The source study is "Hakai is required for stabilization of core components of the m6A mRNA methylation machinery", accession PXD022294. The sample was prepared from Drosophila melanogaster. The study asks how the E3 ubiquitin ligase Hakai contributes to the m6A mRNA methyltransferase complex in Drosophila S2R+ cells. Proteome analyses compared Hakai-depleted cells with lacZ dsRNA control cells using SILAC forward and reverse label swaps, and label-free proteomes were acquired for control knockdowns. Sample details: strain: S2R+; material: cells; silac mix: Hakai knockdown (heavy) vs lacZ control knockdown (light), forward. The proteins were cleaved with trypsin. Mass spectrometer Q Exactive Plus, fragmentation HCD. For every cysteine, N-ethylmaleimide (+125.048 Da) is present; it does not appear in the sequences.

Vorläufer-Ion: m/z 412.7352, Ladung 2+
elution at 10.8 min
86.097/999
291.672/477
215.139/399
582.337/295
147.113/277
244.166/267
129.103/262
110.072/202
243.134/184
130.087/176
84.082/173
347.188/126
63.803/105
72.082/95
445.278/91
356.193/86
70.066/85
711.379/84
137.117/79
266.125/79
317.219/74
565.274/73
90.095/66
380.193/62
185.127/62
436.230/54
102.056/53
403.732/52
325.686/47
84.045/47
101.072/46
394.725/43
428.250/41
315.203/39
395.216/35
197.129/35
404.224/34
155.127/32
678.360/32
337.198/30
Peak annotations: 147.113: y1 +K, 317.219: y3 +GI, 445.278: y4 +Q, 582.337: y5 +H, 291.672: y5++, 711.379: y6 +E, 356.193: y6++, 243.134: b2 +LE, 380.193: b3 +H, 565.274: b5 +QG, 678.360: b6 +I, 129.103: y1-H2O, 130.087: y1-NH3, 428.250: y4-NH3, 347.188: y6-H2O++, 215.139: a2, 403.732: parent-H2O++, 404.224: parent-NH3++, 266.125: int. HQ, 436.230: int. HQGI, 84.045: immonium E-H2O, 84.082: immonium K-NH3, 86.097: immonium L/I, 101.072: immonium Q, 102.056: immonium E, 110.072: immonium H
What it could be: {"LEHQGIK": "high"}
Mass error: +0.8 ppm; Bond coverage: 6 of 6; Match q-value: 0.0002; From protein: Vacuolar protein sorting-associated protein 26 (Vps26, Q9W552); Position in protein: 60-66; Order taken from the database: none